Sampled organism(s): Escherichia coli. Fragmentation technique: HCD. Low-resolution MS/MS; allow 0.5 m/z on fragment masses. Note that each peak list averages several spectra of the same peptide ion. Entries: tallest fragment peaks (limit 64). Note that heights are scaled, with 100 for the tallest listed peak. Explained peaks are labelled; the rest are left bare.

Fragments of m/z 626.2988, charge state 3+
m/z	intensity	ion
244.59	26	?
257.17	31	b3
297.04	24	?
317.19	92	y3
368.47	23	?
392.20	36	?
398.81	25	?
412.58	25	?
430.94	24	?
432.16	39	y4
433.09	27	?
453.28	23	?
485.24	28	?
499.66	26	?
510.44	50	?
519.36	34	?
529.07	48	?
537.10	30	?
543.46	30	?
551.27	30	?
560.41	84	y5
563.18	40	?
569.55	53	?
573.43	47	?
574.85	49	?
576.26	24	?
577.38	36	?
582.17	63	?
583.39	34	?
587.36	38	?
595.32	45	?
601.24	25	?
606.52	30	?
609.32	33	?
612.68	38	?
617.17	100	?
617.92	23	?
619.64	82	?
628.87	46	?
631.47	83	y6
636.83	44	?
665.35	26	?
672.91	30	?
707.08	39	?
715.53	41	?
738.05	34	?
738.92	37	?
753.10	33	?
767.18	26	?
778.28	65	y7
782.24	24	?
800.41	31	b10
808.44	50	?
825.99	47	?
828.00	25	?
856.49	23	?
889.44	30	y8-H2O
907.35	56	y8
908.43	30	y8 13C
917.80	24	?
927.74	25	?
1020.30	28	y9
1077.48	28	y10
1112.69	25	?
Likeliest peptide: AANAGGVATSGLEM(+15.99)AQN(+0.98)AAR
Est. probability: 0.99
Modified residues: oxidation on M14 and deamidation on N17 | Chemical formula: C74H125N25O30S | Theoretical neutral mass: 1875.8745 Da | Share of listed intensity explained: 24% | Taxon: Escherichia coli | Order taken from the database: A1-N3, A4-S10, A18-R20